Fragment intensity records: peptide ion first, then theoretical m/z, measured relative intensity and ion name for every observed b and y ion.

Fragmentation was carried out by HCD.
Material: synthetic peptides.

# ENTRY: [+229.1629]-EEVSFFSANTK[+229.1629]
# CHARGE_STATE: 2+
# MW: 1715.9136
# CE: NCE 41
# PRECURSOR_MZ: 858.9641
359.213:53 b(1)
376.276:27 y(1)
477.323:18 y(2)
488.255:100 b(2)
587.324:37 b(3)
591.366:12 y(3)
662.403:8 y(4)
674.356:49 b(4)
749.435:12 y(5)
821.424:23 b(5)
896.504:7 y(6)
968.493:12 b(6)
1043.572:4 y(7)
1055.525:8 b(7)
1126.562:3 b(8)
1130.604:6 y(8)
1229.673:1 y(9)
1240.605:3 b(9)
//

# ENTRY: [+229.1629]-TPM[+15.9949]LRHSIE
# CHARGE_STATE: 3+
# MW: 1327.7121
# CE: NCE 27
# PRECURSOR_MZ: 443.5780
148.060:22 y(1)
261.145:5 y(2)
331.218:2 b(1)
422.749:8 b(5)^2
491.279:31 b(6)^2
499.758:1 y(8)^2
534.795:100 b(7)^2
591.337:28 b(8)^2
641.337:1 y(5)
754.421:1 y(6)
//

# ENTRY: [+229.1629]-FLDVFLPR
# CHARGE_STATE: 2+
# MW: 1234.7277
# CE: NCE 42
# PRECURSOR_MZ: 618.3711
175.119:22 y(1)
272.172:36 y(2)
377.239:26 b(1)
385.256:8 y(3)
490.323:10 b(2)
532.324:7 y(4)
605.350:100 b(3)
631.393:59 y(5)
704.418:53 b(4)
746.420:7 y(6)
851.486:30 b(5)
859.504:7 y(7)
964.570:3 b(6)
//

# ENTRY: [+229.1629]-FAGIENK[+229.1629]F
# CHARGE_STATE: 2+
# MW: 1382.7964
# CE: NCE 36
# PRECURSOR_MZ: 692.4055
166.086:2 y(1)
377.239:100 b(1)
448.276:57 b(2)
504.290:4 y(7)^2
505.297:77 b(3)
523.344:35 y(2)
609.866:43 b(7)^2
618.381:67 b(4)
637.387:63 y(3)
747.424:63 b(5)
766.430:66 y(4)
861.467:37 b(6)
879.514:24 y(5)
936.535:66 y(6)
1007.572:97 y(7)
//

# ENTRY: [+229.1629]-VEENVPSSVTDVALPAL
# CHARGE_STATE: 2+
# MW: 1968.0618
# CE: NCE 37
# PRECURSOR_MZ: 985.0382
132.102:2 y(1)
203.139:6 y(2)
300.192:45 y(3)
329.239:4 b(1)
413.276:4 y(4)
458.281:4 b(2)
701.367:39 b(4)
800.435:100 b(5)
897.488:1 b(6)
984.520:6 b(7)
985.556:7 y(10)
1071.552:6 b(8)
1170.620:5 b(9)
1386.695:10 b(11)
1485.763:3 b(12)
1556.801:3 b(13)
//

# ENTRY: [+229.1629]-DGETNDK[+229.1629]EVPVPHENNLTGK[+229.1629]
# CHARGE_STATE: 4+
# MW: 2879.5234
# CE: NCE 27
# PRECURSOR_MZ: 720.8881
433.297:50 y(2)
534.345:100 y(3)
619.838:67 y(9)^2
626.332:33 b(13)^3
647.429:33 y(4)
669.346:67 b(14)^3
674.058:33 y(14)^3
707.360:50 b(15)^3
712.400:17 y(15)^3
723.877:50 b(9)^2
745.375:67 b(16)^3
761.472:17 y(5)
783.069:67 b(17)^3
821.938:100 b(11)^2
875.515:17 y(6)
//

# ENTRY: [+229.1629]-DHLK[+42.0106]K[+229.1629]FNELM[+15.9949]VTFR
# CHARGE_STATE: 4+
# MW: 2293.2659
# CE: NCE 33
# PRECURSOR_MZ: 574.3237
175.119:9 y(1)
241.632:10 b(2)^2
298.174:3 b(3)^2
322.187:6 y(2)
335.173:2 y(5)^2
345.197:11 b(1)
374.906:40 b(5)^3
383.226:20 b(4)^2
391.715:3 y(6)^2
423.235:25 y(3)
423.929:19 b(6)^3
461.943:47 b(7)^3
482.256:42 b(2)
504.957:100 b(8)^3
522.303:35 y(4)
542.652:25 b(9)^3
561.855:19 b(5)^2
591.664:9 b(10)^3
595.340:8 b(3)
635.390:8 b(6)^2
669.339:26 y(5)
692.411:11 b(7)^2
756.932:20 b(8)^2
765.421:6 y(10)^2
782.423:8 y(6)
813.474:6 b(9)^2
850.474:4 y(11)^2
886.992:2 b(10)^2
907.016:1 y(12)^2
911.466:3 y(7)
1025.508:3 y(8)
1172.577:1 y(9)
//

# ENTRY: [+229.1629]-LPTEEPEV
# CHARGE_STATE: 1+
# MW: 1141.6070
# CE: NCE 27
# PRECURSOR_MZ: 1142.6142
343.254:45 b(1)
344.182:15 y(3)
440.307:2 b(2)
473.224:2 y(4)
541.355:7 b(3)
670.397:31 b(4)
799.440:100 b(5)
800.367:55 y(7)
896.493:3 b(6)
1025.535:11 b(7)
//

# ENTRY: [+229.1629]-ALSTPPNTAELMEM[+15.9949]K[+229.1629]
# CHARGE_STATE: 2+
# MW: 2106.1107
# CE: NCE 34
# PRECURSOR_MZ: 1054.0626
301.207:39 b(1)
376.276:23 y(1)
414.291:43 b(2)
501.323:56 b(3)
523.311:10 y(2)
602.371:100 b(4)
652.354:5 y(3)
656.328:2 y(9)^2
699.424:3 b(5)
704.854:2 y(10)^2
753.381:33 y(11)^2
783.394:7 y(4)
803.905:1 y(12)^2
896.478:5 y(5)
910.520:4 b(7)
1011.567:3 b(8)
1025.521:5 y(6)
1082.604:3 b(9)
1096.558:3 y(7)
1197.606:2 y(8)
1211.647:4 b(10)
1324.731:3 b(11)
1408.701:4 y(10)
1455.771:2 b(12)
1505.754:13 y(11)
1584.814:1 b(13)
1606.802:2 y(12)
//

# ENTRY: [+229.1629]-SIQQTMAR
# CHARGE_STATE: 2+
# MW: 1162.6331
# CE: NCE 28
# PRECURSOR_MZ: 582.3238
175.119:100 y(1)
246.156:10 y(2)
317.202:38 b(1)
377.197:9 y(3)
430.286:25 b(2)
478.244:9 y(4)
558.345:36 b(3)
606.303:14 y(5)
686.403:22 b(4)
734.361:23 y(6)
787.451:47 b(5)
847.445:22 y(7)
918.492:36 b(6)
989.529:45 b(7)
//

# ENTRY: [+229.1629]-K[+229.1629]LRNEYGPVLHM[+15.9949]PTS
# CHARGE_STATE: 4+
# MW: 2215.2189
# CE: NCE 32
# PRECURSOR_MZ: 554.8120
106.050:7 y(1)
207.098:10 y(2)
294.218:2 b(1)^2
304.150:57 y(3)
324.224:2 b(4)^3
350.760:1 b(2)^2
367.238:8 b(5)^3
421.592:2 b(6)^3
440.599:13 b(7)^3
449.229:1 y(8)^2
451.186:8 y(4)
472.950:18 b(8)^3
505.973:49 b(9)^3
543.668:100 b(10)^3
589.354:47 b(11)^3
631.885:3 b(6)^2
638.366:23 b(12)^3
660.395:22 b(7)^2
704.399:2 b(14)^3
708.922:5 b(8)^2
758.456:78 b(9)^2
814.998:98 b(10)^2
883.528:4 b(11)^2
//

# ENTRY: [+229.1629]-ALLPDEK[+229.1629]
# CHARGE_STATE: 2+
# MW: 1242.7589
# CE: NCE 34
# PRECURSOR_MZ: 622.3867
301.207:67 b(1)
359.203:4 y(4)^2
376.276:28 y(1)
414.291:100 b(2)
505.318:70 y(2)
527.375:93 b(3)
620.345:8 y(3)
717.398:76 y(4)
739.455:18 b(5)
830.482:12 y(5)
868.498:2 b(6)
943.566:4 y(6)
//